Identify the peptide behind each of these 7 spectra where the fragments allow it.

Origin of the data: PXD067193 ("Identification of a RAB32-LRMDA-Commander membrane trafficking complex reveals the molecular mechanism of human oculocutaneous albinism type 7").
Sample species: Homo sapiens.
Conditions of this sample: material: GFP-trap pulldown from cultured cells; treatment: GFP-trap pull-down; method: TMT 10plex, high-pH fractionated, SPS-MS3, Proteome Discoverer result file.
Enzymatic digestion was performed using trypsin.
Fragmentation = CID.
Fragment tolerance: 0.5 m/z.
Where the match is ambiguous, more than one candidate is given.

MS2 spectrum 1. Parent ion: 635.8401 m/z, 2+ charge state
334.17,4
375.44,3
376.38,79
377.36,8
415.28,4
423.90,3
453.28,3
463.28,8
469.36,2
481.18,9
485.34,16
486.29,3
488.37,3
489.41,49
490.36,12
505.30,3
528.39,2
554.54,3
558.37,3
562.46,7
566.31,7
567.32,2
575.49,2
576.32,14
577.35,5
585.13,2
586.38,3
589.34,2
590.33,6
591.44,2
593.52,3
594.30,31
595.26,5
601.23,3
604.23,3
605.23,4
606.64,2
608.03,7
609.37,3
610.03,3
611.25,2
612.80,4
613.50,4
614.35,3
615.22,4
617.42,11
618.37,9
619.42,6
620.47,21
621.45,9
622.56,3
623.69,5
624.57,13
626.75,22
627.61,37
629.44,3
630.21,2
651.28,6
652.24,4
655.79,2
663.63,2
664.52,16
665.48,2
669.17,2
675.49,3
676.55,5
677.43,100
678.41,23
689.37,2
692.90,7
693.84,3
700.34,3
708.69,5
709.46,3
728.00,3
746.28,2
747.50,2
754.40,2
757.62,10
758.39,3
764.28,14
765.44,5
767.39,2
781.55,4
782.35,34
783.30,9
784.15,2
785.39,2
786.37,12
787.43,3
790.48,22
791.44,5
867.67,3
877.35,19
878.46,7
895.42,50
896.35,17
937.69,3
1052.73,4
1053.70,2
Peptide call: SMDFIGMIK[+229.1629]
Confidence: 99%
PTMs: a TMT 6/10/11-plex tag on K9
Molecular formula: C54[13C]4H96N11[15N]O15S2
Monoisotopic mass: 1269.6664 Da
Explained intensity: 64%
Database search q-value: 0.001
Precursor neutral mass: 1269.666 Da
Identified fragments: 334.17 b(3), 376.38 y(1), 377.36 y(1) isotope, 463.28 b(4)-H2O, 481.18 b(4), 489.41 y(2), 490.36 y(2) isotope, 576.32 b(5)-H2O, 577.35 b(5)-H2O isotope, 594.30 b(5), 595.26 b(5) isotope, 620.47 y(3), 621.45 y(3) isotope, 626.75 prec-H2O++, 651.28 b(6), 677.43 y(4), 678.41 y(4) isotope, 764.28 b(7)-H2O, 765.44 b(7)-H2O isotope, 782.35 b(7), 783.30 b(7) isotope, 790.48 y(5), 791.44 y(5) isotope, 877.35 b(8)-H2O, 878.46 b(8)-H2O isotope, 895.42 b(8), 896.35 b(8) isotope, 937.69 y(6)

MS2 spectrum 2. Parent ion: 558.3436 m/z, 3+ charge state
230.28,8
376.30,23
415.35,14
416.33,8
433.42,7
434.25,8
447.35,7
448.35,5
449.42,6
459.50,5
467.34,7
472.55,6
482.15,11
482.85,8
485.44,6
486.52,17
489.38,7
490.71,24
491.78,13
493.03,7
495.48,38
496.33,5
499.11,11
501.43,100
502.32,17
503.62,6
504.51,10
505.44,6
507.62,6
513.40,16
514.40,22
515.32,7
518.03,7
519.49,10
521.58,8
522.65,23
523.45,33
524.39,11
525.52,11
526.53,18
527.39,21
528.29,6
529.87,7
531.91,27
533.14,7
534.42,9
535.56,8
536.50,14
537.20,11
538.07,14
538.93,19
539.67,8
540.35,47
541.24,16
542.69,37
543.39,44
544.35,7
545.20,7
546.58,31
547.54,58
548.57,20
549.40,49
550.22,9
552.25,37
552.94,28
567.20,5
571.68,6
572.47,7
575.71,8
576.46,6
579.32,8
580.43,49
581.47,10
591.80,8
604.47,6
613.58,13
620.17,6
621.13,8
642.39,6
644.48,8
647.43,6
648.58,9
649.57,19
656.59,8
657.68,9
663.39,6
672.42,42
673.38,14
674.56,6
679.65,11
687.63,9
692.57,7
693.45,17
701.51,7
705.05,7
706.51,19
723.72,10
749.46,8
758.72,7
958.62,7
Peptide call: LNSK[+229.1629]PPNIGFK[+229.1629]
Confidence: 99%
PTMs: a TMT 6/10/11-plex tag on K4 and a TMT 6/10/11-plex tag on K11
Molecular formula: C72[13C]8H131N17[15N]2O19
Monoisotopic mass: 1672.0078 Da
Explained intensity: 28%
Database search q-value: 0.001
Precursor neutral mass: 1672.009 Da
Identified fragments: 376.30 y(1), 490.71 b(7)++, 501.43 y(7)++, 523.45 y(2), 524.39 y(2) isotope, 547.54 b(8)++, 580.43 y(3), 581.47 y(3) isotope, 649.57 b(10)++, 672.42 b(4), 673.38 b(4) isotope, 693.45 y(4), 723.72 y(9)++

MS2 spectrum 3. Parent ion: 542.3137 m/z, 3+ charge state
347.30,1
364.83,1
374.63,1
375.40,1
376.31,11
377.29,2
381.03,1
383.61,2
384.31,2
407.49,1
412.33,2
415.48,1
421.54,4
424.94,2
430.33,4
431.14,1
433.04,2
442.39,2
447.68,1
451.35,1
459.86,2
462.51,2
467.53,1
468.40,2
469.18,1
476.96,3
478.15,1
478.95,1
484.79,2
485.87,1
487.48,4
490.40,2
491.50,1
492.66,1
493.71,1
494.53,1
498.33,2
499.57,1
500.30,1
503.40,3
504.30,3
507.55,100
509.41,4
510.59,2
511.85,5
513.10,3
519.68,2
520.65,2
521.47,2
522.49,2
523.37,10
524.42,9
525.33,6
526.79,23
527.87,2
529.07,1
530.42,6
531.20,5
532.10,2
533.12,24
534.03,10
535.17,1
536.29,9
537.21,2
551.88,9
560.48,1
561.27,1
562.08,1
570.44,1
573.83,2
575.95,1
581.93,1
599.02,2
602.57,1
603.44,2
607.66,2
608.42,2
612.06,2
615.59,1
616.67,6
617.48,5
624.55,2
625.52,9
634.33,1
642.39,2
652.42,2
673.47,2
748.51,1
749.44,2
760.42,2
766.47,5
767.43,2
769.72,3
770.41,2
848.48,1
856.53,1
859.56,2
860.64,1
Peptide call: K[+229.1629]DSLSVNEFK[+229.1629]
Confidence: 60%
Competing matches: [+229.1629]-KDSLSVNEFK[+229.1629] (5%); none of these (35%)
These differ only in where the modification sits.
Precursor neutral mass: 1623.919 Da
Identified fragments, taking the likeliest candidate: 376.31 y(1), 377.29 y(1) isotope, 430.33 b(6)++, 476.96 y(6)++, 487.48 b(7)++, 523.37 y(2), 533.12 y(7)++, 536.29 prec-H2O+++, 551.88 b(8)++, 625.52 b(9)++ or y(9)-H2O++, 652.42 y(3), 673.47 b(4), 766.47 y(4), 767.43 y(4) isotope, 859.56 b(6), 860.64 b(6) isotope

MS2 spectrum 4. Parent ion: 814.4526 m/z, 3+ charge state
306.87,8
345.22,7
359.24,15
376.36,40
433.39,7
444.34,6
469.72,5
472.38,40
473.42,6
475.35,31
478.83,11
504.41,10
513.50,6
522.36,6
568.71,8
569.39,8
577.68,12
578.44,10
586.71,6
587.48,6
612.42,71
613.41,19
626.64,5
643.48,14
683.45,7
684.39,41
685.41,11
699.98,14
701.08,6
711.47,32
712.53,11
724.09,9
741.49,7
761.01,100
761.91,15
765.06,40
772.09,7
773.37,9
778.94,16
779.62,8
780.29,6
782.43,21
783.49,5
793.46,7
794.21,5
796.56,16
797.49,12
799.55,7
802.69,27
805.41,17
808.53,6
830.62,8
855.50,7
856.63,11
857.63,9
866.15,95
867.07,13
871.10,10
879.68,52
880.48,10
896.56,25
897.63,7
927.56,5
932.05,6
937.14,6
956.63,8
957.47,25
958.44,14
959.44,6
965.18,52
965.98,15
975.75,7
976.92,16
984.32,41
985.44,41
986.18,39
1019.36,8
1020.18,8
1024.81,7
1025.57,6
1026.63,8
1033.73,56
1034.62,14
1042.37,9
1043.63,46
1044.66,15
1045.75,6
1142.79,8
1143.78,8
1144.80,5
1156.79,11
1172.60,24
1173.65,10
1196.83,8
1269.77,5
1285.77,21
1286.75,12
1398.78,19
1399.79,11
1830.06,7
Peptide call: [+229.1629]-EIPN[+0.9840]GNTSELIFNAVHVK[+229.1629]
Confidence: 98%
PTMs: a TMT 6/10/11-plex tag on the N-terminus, deamidation on N4 and a TMT 6/10/11-plex tag on K18
Molecular formula: C104[13C]8H179N25[15N]2O33
Monoisotopic mass: 2440.3368 Da
Explained intensity: 55%
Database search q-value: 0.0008
Precursor neutral mass: 2440.336 Da
Identified fragments: 306.87 y(3)++, 359.24 b(1), 376.36 y(1), 444.34 a(2), 472.38 b(2), 473.42 b(2) isotope, 475.35 y(2), 478.83 b(7)++, 569.39 b(3), 612.42 y(3), 613.41 y(3) isotope, 643.48 b(10)++, 684.39 b(4), 685.41 b(4) isotope, 699.98 b(11)++ or y(10)++, 711.47 y(4), 712.53 y(4) isotope, 741.49 b(5), 773.37 b(12)++, 782.43 y(5), 783.49 y(5) isotope, 794.21 y(12)++, 808.53 prec-H2O+++, 830.62 b(13)++, 855.50 b(6), 866.15 b(14)++, 879.68 y(14)++, 896.56 y(6), 897.63 y(6) isotope, 937.14 y(15)++, 956.63 b(7), 984.32 b(16)++, 1026.63 y(7)-NH3, 1033.73 b(17)++, 1042.37 y(17)++, 1043.63 y(7), 1044.66 y(7) isotope, 1156.79 y(8), 1172.60 b(9), 1173.65 b(9) isotope, 1269.77 y(9), 1285.77 b(10), 1286.75 b(10) isotope, 1398.78 b(11) or y(10), 1830.06 b(15)

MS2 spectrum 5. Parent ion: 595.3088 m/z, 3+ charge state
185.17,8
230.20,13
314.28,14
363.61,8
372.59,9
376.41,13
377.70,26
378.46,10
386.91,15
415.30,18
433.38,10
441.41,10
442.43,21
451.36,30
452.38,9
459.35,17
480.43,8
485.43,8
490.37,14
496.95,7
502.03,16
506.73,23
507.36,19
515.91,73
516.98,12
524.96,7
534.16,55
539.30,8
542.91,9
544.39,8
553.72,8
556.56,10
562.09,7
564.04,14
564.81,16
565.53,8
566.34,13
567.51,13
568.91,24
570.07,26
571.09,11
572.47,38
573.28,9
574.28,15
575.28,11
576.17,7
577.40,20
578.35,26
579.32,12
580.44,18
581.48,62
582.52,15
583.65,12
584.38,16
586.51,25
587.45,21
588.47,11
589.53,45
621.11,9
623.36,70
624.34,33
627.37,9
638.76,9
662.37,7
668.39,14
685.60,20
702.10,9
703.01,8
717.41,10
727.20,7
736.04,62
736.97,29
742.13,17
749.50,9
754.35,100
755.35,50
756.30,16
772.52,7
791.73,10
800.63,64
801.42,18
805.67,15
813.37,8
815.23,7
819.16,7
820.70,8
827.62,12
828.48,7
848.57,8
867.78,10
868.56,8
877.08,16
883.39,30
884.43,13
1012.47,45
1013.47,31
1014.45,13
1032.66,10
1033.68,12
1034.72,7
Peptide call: AIETK[+229.1629]EEMGDYIR
Confidence: 99%
PTMs: a TMT 6/10/11-plex tag on K5
Molecular formula: C74[13C]4H127N18[15N]O26S
Monoisotopic mass: 1782.9025 Da
Explained intensity: 51%
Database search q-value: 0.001
Precursor neutral mass: 1782.905 Da
Identified fragments: 185.17 b(2), 314.28 b(3), 377.70 y(6)++, 386.91 b(5)++, 415.30 b(4), 442.43 y(7)++ or b(6)-H2O++, 451.36 y(3) or b(6)++, 515.91 b(7)++, 534.16 y(11)+++, 566.34 y(4), 572.47 b(8)-H2O++, 581.48 b(8)++, 589.53 prec-H2O+++, 623.36 y(5), 624.34 y(5) isotope, 685.60 y(9)++, 736.04 y(10)++, 754.35 y(6), 755.35 y(6) isotope, 772.52 b(5), 800.63 y(11)++, 805.67 b(12)++, 883.39 y(7), 884.43 y(7) isotope, 1012.47 y(8), 1013.47 y(8) isotope

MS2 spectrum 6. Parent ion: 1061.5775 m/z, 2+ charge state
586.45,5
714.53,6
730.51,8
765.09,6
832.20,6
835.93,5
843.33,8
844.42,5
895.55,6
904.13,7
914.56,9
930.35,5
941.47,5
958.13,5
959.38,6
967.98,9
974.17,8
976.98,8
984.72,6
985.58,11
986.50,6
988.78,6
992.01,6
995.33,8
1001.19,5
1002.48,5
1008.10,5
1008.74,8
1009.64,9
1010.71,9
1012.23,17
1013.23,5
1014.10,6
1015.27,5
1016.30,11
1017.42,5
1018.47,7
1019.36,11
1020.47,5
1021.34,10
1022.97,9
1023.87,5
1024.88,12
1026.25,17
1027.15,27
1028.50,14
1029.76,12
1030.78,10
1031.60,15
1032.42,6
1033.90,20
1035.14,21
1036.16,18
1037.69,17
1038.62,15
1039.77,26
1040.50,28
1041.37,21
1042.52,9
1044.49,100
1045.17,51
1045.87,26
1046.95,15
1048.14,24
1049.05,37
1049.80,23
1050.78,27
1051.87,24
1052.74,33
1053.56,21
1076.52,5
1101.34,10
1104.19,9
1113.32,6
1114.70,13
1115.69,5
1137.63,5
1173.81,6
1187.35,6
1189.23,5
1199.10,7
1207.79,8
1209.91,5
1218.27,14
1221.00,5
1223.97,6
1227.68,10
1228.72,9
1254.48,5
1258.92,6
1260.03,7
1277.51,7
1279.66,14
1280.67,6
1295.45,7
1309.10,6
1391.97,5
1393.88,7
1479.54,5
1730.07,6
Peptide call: [+229.1629]-N[+0.9840]QEQLAAELAEFTAK[+229.1629]
Confidence: 20%
Competing matches: [+229.1629]-NQ[+0.9840]EQLAAELAEFTAK[+229.1629] (5%); [+229.1629]-NQEQ[+0.9840]LAAELAEFTAK[+229.1629] (5%); none of these (70%)
These differ only in where the modification sits.
Precursor neutral mass: 2121.140 Da
Identified fragments, taking the likeliest candidate: 730.51 b(4), 843.33 b(5), 844.42 b(5) isotope, 895.55 y(6), 914.56 b(6), 985.58 b(7), 986.50 b(7) isotope, 1008.74 y(7), 1052.74 prec-H2O++, 1114.70 b(8), 1115.69 b(8) isotope, 1137.63 y(8), 1227.68 b(9), 1228.72 b(9) isotope, 1279.66 y(10)

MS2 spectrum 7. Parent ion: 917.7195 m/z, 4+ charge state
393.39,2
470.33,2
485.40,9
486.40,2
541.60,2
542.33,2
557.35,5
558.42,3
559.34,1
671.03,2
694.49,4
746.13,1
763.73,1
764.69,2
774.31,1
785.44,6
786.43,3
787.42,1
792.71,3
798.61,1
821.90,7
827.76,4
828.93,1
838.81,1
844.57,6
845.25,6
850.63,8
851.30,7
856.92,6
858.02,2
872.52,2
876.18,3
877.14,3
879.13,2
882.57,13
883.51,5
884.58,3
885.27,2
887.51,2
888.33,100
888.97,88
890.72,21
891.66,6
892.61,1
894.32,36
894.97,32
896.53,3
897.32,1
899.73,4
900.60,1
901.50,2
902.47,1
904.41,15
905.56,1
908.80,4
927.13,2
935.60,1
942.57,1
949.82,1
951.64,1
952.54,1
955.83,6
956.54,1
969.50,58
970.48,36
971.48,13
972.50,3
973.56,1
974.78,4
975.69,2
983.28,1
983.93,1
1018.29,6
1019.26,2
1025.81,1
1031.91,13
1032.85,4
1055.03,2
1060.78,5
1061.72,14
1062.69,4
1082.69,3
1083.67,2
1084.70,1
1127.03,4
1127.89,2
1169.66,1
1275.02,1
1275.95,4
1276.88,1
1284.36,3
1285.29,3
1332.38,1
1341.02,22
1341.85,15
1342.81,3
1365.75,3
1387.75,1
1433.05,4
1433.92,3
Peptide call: none found
Precursor neutral mass: 3666.849 Da